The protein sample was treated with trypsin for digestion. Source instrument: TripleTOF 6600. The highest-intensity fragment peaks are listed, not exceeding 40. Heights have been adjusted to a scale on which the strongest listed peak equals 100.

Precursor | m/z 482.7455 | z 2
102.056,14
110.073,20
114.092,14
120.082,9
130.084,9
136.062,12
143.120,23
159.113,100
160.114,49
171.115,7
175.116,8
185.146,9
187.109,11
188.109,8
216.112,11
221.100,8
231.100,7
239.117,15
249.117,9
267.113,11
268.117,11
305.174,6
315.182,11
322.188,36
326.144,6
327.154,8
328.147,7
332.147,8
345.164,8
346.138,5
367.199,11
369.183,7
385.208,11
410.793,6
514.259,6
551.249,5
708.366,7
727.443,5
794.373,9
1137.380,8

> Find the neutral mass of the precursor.
Take the m/z, subtract 1.00728, multiply what remains by 2, and you get 963.476 Da.

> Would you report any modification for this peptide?
No, there is none to report.

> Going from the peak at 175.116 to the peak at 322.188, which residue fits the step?
Taking the difference yields 147.072, in agreement with phenylalanine (F), residue mass 147.068.

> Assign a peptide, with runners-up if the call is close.
1) GLSGVNDFR - secure

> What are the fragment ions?
175.116 = y1; 322.188 = y2; 551.249 = y4; 794.373 = y7; 171.115 = b2; 345.164 = y6-H2O(2+); 143.120 = a2; 120.082 = F immonium

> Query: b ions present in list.
b2.

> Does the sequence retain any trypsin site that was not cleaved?
It has none.